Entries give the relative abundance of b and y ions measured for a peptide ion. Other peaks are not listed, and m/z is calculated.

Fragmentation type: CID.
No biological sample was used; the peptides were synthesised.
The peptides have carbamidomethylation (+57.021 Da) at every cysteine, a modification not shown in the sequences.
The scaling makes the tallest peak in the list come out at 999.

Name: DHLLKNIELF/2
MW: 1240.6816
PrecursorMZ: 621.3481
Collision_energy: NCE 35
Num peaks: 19
253.093 120 b2
279.170 100 y2
366.177 150 b3
408.213 30 y3
417.745 20 b7++
479.261 110 b4
482.267 170 b8++
521.297 60 y4
538.809 999 b9++
563.835 100 y9++
607.356 60 b5
635.340 10 y5
721.399 30 b6
763.435 100 y6
834.483 90 b7
876.519 140 y7
963.526 230 b8
989.603 130 y8
1076.610 80 b9

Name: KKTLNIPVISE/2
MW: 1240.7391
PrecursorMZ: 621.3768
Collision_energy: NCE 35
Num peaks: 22
235.092 360 y2
257.197 30 b2
348.177 170 y3
358.245 20 b3
398.258 20 b7++
447.245 130 y4
471.329 50 b4
504.334 829 b9++
544.298 939 y5
547.850 490 b10++
557.329 20 y10++
585.372 120 b5
657.382 120 y6
698.456 999 b6
771.425 30 y7
795.509 40 b7
884.509 30 y8
894.577 609 b8
985.556 40 y9
1007.661 879 b9
1094.693 70 b10
1113.651 80 y10

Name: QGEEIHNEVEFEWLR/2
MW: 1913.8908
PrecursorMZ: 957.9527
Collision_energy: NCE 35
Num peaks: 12
474.282 333 y3
603.325 166 y4
679.828 666 y10++
736.370 333 y11++
750.393 500 y5
800.891 166 y12++
879.436 500 y6
893.923 166 y14++
978.504 500 y7
1107.547 333 y8
1221.590 999 y9
1358.649 999 y10

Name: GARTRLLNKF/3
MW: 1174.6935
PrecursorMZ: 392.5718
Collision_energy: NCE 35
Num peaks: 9
129.066 23 b2
166.086 182 y1
271.662 57 b5++
328.204 23 b6++
384.746 57 b7++
441.767 295 b8++
446.274 11 y7++
505.815 999 b9++
559.843 11 y9++

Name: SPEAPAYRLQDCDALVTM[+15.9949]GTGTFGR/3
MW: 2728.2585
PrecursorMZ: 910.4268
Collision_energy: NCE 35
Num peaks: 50
314.135 30 b3
379.209 40 y3
385.172 80 b4
472.219 50 y9++
480.257 40 y4
482.225 10 b5
521.753 30 y10++
537.278 140 y5
578.295 20 y11++
614.801 20 b11++
638.326 80 y6
694.817 50 b12++
695.347 280 y7
716.325 30 b7
751.342 20 y14++
752.330 90 b13++
787.849 210 b14++
808.856 20 y15++
842.383 170 y8
844.391 460 b15++
872.426 50 b8
893.925 569 b16++
943.430 649 y9
944.449 400 b17++
985.510 30 b9
1007.478 50 y18++
1017.967 190 b18++
1042.499 310 y10
1046.477 10 b19++
1089.009 70 y19++
1097.001 130 b20++
1113.569 50 b10
1124.528 30 y20++
1125.512 70 b21++
1155.583 110 y11
1173.054 999 y21++
1176.036 50 b22++
1208.573 180 y22++
1226.620 60 y12
1228.596 40 b11
1249.570 80 b23++
1273.094 100 y23++
1278.081 20 b24++
1341.647 20 y13
1388.626 10 b12
1501.677 10 y14
1503.653 20 b13
1574.690 20 b14
1687.774 20 b15
1786.843 20 b16

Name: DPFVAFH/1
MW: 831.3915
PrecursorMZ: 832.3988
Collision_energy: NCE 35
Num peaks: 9
303.145 60 y2
360.155 30 b3
374.182 90 y3
459.224 50 b4
473.251 80 y4
530.261 190 b5
620.319 110 y5
677.329 470 b6
717.372 999 y6

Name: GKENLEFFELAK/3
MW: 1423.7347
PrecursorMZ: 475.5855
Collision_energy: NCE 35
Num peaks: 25
147.113 10 y1
186.124 60 b2
218.150 40 y2
271.650 90 b5++
304.176 250 y5++
315.166 10 b3
331.234 70 y3
336.172 649 b6++
377.710 549 y6++
409.706 290 b7++
429.209 40 b4
442.232 80 y7++
460.277 210 y4
483.240 10 b8++
498.774 20 y8++
542.293 150 b5
547.761 30 b9++
604.303 70 b10++
607.345 480 y5
620.316 20 y10++
639.822 80 b11++
671.336 300 b6
754.413 999 y6
818.404 60 b7
883.456 70 y7

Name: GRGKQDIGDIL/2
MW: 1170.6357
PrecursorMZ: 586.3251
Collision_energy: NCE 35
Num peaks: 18
214.130 20 b2
245.186 50 y2
321.670 30 b6++
378.212 140 b7++
399.246 130 b4
406.722 120 b8++
417.234 20 y4
464.236 999 b9++
520.778 959 b10++
527.305 90 b5
530.318 180 y5
642.332 320 b6
755.416 290 b7
773.404 10 y7
812.437 80 b8
927.464 190 b9
958.520 20 y9
1040.548 10 b10